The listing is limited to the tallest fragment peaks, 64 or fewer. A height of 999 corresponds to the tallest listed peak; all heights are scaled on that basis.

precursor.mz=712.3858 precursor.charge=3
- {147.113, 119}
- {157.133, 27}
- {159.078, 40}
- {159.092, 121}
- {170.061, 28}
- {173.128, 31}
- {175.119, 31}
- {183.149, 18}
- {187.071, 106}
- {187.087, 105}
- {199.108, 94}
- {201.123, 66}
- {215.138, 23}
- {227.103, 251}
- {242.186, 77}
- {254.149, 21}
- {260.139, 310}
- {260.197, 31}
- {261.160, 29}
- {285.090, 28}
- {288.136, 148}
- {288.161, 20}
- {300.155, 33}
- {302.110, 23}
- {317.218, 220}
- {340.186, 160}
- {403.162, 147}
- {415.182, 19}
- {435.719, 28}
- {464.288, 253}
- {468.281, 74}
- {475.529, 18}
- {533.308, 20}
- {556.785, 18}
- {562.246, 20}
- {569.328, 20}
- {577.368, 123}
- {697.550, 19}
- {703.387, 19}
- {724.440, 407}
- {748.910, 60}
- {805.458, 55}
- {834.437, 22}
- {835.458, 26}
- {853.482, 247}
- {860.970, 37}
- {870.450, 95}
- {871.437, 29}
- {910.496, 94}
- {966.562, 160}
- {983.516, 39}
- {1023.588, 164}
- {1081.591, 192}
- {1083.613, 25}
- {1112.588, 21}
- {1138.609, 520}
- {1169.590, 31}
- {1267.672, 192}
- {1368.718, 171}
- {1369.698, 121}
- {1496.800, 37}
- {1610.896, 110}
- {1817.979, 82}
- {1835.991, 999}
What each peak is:
147.113	y1+
159.078	a2+
159.092	Imm-W
187.071	b2+
199.108	internal PE-CO
227.103	internal PE
242.186	y2-H2O+
260.139	internal TW-CO
260.197	y2+
261.160	internal FL
288.136	internal TW
300.155	b3+
317.218	y3+
340.186	internal LPE
403.162	internal TWD
464.288	y4+
468.281	internal PELK
569.328	internal PELKT
577.368	y5+
724.440	y6+
748.910	y12++
805.458	y13++
853.482	y7+
860.970	y14-H2O++
966.562	y8+
1081.591	y9+
1169.590	b10+
1267.672	y10+
1368.718	y11+
1817.979	y15-H2O+
1835.991	y15+
Assignment: ADLPELKTWDLEFLFGIK
ID confidence: 0.99
Modifications: none; Mass error: +0.2 ppm; Share of listed intensity explained: 73%; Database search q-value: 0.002; Source protein: Vitellogenin (NEMVEDRAFT_v1g205229, A7S177); Specificity: one end was not made by the enzyme; Order not fixed by the main ion series: A1-D2, P4-E5

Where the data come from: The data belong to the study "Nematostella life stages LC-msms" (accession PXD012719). The sample originates from Nematostella vectensis. Proteolysis: trypsin. The spectra were recorded on Q Exactive. Peaks come from MaxQuant's processed lists, in which most multiply charged fragments are given as 1+.